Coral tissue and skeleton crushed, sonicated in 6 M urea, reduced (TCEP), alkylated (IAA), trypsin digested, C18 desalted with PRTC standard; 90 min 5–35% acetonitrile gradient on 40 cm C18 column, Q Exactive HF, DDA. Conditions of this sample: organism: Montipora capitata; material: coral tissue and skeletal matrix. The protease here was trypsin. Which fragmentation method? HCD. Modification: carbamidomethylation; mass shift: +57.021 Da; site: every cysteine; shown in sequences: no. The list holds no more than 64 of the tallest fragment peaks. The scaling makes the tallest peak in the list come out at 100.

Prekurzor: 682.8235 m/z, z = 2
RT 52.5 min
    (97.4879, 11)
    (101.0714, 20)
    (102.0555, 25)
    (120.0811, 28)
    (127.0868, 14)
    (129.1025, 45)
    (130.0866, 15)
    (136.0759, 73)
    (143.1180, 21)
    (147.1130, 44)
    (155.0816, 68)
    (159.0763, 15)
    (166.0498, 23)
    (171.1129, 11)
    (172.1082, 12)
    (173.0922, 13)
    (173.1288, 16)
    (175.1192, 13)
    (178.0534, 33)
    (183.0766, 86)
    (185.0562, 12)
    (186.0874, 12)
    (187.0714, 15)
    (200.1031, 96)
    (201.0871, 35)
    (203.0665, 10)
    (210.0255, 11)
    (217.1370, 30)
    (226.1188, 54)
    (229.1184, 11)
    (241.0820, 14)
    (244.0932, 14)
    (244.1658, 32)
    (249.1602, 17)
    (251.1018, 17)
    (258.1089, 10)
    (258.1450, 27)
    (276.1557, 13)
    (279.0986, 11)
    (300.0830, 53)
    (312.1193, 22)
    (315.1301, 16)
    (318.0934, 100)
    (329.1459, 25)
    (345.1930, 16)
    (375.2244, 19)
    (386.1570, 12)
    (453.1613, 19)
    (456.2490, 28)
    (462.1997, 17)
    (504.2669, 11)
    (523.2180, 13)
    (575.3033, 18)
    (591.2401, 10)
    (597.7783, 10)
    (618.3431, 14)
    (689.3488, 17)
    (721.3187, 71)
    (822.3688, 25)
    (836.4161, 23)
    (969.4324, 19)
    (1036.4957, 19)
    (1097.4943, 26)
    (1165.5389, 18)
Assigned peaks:
- E immonium, 102.0555
- F immonium, 120.0811
- y1-H2O, 129.1025
- y1-NH3, 130.0866
- a2, 143.1180
- y1, 147.1130
- b2, 171.1129
- y2-H2O, 258.1450
- y2, 276.1557
- y4, 523.2180
- y11++, 597.7783
- y6, 721.3187
- y7, 822.3688
- y8, 969.4324
- y10, 1097.4943
Putative IDs:
1. AVPGAFTPTCSEK, 90%
Mods: only the fixed ones | Molecular formula: C59H93N15O20S | Monoisotopic mass: 1363.6442 Da | Precursor mass error: -8.6 ppm | Intensity explained: 24% | Bond coverage: 8 of 12 | Precursor neutral mass: 1363.632 Da | Order not shown by the fragments: A1-V2, G4-A5, P8-T9, C10-S11